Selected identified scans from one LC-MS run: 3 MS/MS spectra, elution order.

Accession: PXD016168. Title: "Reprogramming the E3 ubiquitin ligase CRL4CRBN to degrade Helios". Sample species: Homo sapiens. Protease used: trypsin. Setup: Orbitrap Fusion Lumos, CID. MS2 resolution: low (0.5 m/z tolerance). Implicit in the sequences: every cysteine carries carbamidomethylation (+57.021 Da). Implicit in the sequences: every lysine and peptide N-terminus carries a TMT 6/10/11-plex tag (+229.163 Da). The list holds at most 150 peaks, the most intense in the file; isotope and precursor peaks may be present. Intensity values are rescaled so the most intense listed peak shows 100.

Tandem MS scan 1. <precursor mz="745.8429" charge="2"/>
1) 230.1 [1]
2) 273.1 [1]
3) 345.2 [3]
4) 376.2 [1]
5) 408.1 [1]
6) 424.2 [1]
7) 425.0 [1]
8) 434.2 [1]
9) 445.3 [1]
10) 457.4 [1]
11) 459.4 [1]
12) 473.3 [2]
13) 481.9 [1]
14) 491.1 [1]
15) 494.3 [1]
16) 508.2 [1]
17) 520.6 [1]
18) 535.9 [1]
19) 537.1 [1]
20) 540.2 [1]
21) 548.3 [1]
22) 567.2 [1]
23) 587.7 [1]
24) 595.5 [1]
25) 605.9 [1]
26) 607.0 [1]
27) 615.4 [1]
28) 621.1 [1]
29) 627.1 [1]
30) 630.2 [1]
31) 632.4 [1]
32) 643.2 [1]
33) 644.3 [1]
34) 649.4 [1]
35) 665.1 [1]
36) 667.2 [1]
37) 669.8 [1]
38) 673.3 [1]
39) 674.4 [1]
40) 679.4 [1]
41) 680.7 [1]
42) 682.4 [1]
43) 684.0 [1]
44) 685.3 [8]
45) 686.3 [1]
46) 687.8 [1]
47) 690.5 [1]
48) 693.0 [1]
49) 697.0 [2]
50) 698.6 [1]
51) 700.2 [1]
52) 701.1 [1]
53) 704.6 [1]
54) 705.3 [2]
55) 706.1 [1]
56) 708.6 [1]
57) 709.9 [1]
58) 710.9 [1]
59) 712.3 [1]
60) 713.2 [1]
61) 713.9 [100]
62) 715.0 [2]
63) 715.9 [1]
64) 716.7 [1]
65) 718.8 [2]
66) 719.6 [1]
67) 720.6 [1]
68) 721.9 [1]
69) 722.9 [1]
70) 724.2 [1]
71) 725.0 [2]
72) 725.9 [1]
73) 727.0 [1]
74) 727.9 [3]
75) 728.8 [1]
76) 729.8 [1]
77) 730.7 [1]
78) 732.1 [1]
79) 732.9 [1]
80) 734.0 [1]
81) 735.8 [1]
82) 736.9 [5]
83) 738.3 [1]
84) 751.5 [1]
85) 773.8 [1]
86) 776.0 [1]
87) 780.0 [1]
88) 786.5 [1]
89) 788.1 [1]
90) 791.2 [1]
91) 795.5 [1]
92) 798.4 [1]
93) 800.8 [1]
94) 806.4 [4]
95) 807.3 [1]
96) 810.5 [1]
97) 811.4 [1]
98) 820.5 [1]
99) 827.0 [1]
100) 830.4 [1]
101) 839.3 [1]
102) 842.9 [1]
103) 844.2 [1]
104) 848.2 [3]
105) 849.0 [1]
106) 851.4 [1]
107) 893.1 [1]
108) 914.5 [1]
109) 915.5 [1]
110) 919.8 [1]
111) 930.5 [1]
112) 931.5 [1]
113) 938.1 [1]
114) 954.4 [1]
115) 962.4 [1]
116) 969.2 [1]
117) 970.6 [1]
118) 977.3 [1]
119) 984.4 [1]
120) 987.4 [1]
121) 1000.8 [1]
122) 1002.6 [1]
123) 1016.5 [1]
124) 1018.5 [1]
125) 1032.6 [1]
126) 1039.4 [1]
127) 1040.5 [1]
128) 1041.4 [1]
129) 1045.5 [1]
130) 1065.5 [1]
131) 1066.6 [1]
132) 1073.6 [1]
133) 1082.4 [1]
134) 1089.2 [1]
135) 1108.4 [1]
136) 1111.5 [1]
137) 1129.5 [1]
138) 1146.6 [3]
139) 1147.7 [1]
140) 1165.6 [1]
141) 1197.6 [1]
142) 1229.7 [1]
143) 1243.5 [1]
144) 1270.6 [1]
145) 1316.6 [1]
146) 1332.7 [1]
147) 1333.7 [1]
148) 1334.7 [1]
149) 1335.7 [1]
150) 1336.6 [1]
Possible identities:
* DQPDYAM[+15.9949]YSR: 0.90
Peaks accounted for:
ion	m/z
b(1)	345.2
b(4)	685.3
b(4) isotope	686.3
precursor-H2O++	736.9
y(6)	806.4
y(6) isotope	807.3
y(9)	1146.6
y(9) isotope	1147.7

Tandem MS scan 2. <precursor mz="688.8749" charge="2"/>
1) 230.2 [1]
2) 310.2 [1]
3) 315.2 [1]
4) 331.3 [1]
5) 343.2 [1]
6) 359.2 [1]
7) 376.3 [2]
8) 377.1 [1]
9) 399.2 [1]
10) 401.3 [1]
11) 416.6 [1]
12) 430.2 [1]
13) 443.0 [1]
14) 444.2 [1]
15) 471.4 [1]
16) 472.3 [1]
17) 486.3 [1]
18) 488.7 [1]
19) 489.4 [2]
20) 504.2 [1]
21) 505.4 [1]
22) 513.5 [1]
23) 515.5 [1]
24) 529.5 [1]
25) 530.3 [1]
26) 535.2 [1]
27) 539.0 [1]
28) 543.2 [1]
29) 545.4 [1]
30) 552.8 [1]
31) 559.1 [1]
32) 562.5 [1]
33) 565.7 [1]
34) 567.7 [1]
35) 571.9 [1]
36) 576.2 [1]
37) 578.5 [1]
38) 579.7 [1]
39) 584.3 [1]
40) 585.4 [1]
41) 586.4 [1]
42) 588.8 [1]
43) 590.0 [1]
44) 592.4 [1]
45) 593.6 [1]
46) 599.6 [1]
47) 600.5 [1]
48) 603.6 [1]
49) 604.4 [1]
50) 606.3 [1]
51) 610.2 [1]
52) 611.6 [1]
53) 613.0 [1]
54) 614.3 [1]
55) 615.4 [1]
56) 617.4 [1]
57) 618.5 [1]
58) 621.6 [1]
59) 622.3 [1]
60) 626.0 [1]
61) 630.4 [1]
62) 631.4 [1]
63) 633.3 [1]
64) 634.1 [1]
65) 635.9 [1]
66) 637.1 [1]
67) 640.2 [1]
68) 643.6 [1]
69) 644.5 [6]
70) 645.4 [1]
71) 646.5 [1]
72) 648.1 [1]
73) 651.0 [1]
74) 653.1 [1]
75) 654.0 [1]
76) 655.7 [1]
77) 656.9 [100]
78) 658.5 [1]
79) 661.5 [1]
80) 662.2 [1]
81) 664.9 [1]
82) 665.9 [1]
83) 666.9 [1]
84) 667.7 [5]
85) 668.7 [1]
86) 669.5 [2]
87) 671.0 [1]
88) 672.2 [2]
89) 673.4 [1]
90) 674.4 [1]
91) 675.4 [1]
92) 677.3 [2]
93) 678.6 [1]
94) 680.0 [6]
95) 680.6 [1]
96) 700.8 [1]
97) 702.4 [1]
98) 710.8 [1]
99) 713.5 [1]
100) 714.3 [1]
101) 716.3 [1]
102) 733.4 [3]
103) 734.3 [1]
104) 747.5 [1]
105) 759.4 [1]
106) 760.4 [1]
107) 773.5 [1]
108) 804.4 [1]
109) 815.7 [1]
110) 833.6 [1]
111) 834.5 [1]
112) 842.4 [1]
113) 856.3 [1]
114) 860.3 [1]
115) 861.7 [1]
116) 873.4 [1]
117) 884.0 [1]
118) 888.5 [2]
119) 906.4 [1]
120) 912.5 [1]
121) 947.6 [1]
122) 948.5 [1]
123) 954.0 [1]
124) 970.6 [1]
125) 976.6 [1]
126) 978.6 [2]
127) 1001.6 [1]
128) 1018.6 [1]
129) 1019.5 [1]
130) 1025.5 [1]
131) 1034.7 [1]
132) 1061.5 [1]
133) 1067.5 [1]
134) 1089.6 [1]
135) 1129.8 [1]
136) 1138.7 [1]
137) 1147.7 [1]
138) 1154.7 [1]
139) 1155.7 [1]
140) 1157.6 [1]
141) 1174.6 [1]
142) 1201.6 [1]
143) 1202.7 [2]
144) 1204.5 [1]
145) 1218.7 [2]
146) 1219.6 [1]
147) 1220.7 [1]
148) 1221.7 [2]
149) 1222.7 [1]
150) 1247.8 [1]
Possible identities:
* LQM[+15.9949]DNELLR: 0.90
Peaks accounted for:
ion	m/z
y(5)	644.5
y(5) isotope	645.4
precursor-H2O++	680.0
b(4)	733.4
b(4) isotope	734.3

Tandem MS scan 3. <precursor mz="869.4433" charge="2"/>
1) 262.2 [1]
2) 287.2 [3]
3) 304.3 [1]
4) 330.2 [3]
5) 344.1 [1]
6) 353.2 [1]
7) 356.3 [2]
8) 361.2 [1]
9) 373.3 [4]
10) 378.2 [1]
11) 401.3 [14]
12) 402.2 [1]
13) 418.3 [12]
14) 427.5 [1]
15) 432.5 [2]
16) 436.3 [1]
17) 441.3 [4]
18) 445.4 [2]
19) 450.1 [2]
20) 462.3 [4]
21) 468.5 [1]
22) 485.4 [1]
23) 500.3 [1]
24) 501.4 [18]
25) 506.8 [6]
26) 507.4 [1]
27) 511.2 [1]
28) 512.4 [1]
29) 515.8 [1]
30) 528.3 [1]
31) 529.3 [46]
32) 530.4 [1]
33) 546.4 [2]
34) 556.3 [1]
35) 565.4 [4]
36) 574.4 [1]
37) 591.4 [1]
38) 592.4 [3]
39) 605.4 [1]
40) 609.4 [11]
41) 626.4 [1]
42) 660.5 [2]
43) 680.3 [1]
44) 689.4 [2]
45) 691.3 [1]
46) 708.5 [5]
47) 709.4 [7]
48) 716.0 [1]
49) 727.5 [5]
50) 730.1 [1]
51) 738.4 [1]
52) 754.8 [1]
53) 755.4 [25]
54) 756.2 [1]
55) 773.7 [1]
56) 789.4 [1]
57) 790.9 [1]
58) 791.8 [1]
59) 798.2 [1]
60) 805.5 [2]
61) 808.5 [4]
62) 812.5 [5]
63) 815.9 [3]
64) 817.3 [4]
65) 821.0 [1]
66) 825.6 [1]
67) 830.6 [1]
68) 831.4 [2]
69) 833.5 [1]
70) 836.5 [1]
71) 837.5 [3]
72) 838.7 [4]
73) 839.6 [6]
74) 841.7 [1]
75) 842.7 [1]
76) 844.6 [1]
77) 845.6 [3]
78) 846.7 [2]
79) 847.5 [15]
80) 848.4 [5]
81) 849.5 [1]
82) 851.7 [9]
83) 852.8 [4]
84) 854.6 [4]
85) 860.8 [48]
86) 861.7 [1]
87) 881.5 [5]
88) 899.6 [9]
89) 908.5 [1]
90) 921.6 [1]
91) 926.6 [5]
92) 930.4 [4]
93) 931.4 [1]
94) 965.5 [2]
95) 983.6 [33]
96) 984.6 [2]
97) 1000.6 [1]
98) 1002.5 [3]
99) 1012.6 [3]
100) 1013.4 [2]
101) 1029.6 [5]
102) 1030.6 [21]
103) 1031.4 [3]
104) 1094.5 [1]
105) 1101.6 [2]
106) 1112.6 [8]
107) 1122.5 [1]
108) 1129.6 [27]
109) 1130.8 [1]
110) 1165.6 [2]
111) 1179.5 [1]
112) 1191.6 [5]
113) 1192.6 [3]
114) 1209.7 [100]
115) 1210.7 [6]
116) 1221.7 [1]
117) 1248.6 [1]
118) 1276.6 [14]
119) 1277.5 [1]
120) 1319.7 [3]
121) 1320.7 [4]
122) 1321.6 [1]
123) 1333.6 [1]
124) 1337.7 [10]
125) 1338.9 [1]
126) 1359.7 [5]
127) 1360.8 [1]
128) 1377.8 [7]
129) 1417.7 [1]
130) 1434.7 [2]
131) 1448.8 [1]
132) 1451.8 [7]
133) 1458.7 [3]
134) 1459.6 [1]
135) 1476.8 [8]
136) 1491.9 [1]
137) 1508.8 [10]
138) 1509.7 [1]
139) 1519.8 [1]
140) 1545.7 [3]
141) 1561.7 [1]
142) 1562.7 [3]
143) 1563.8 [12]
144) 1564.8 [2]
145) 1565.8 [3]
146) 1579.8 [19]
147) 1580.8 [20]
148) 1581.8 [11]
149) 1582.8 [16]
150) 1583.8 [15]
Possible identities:
* GNQPEGSMVFTVSR: 0.99
Peaks accounted for:
ion	m/z
b(1)	287.2
a(2)	373.3
b(2)	401.3
b(2) isotope	402.2
y(4)	462.3
a(3)	501.4
b(3)	529.3
b(3) isotope	530.4
y(5)-NH3	592.4
y(5) or b(4)-NH3	609.4
y(6)	708.5
a(5)	727.5
b(5)	755.4
b(6)	812.5
y(7)	839.6
precursor-H2O++	860.8
b(7)-H2O	881.5
b(7)	899.6
y(8)	926.6
y(9)	983.6
y(9) isotope	984.6
a(8)	1002.5
b(8)-H2O	1012.6
b(8)	1030.6
b(8) isotope	1031.4
a(9)	1101.6
y(10)	1112.6
b(9)	1129.6
b(9) isotope	1130.8
y(11)-H2O	1191.6
y(11)	1209.7
y(11) isotope	1210.7
b(10)	1276.6
b(10) isotope	1277.5
y(12)-H2O	1319.7
y(12)-NH3	1320.7
y(12)-NH3 isotope	1321.6
y(12)	1337.7
y(12) isotope	1338.9
b(11)-H2O	1359.7
b(11)	1377.8
y(13)-NH3	1434.7
y(13)	1451.8
b(12)-H2O	1458.7
b(12)-H2O isotope	1459.6
b(12)	1476.8
b(13)-H2O	1545.7
b(13)	1563.8
b(13) isotope	1564.8